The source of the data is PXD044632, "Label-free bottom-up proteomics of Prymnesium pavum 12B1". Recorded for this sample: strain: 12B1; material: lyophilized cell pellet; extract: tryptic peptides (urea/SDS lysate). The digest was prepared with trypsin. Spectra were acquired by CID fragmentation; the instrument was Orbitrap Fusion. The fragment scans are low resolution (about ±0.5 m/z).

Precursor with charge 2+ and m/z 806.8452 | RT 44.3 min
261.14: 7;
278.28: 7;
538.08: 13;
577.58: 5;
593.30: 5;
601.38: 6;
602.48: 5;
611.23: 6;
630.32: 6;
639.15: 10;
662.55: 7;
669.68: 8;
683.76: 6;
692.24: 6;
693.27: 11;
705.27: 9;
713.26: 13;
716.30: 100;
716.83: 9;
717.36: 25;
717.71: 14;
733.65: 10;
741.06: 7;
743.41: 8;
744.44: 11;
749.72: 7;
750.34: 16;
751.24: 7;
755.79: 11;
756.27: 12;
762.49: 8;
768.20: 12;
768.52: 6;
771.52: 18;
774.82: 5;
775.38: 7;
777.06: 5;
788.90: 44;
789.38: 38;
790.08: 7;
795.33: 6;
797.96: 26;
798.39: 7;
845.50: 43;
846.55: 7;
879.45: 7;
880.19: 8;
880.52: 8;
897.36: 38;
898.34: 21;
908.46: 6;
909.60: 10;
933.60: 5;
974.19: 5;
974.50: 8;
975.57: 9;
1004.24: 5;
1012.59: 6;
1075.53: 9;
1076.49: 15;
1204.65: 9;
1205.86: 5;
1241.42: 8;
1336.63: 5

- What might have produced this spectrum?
  1. NYMETEEPSASQAR (99%)

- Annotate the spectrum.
  716.30 y7; 845.50 y8; 974.50 y9; 1075.53 y10; 1204.65 y11; 278.28 b2; 538.08 b4; 639.15 b5; 768.20 b6; 897.36 b7; 601.38 y6-H2O; 261.14 b2-NH3; 750.34 b6-H2O; 879.45 b7-H2O; 880.19 b7-NH3; 611.23 a5; 797.96 precursor-H2O++; 846.55 y8 isotope; 898.34 b7 isotope